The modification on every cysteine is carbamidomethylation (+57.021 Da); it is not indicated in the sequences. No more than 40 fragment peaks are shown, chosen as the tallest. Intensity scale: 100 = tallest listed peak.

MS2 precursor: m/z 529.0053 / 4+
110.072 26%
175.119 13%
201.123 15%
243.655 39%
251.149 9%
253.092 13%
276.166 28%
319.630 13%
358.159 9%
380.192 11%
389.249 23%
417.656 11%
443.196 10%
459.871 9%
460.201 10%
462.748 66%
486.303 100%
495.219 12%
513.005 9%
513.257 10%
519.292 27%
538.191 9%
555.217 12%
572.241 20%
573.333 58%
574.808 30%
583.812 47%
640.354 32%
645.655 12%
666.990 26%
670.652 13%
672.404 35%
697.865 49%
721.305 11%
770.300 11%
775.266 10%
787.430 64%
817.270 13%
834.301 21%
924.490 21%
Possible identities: {"NGRDEM(ox)DIELHDVSPITR": "99%"}
PTMs: oxidation on M6
Formula: C86H141N27O33S
Monoisotopic mass: 2111.9906 Da
Precursor mass error: +0.7 ppm
Matched peaks:
* 175.119 = y1
* 276.166 = y2
* 389.249 = y3
* 486.303 = y4
* 243.655 = y4^2
* 573.333 = y5
* 672.404 = y6
* 787.430 = y7
* 924.490 = y8
* 462.748 = y8^2
* 519.292 = y9^2
* 583.812 = y10^2
* 640.354 = y11^2
* 697.865 = y12^2
* 666.990 = y17^3
* 443.196 = b4
* 572.241 = b5
* 834.301 = b7
* 417.656 = b7^2
* 721.305 = b12^2
* 574.808 = y10-H2O^2
* 555.217 = b5-NH3
* 817.270 = b7-NH3
* 513.005 = precursor-CH4SO^4
* 251.149 = int. LH
* 253.092 = int. HD
* 358.159 = int. DIE
* 380.192 = int. ELH
* 495.219 = int. ELHD
* 110.072 = imm H
* 513.257 = precursor-CH4SO^4+i

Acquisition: Species of origin: Homo sapiens. Protease: trypsin. Precursors were fragmented using HCD.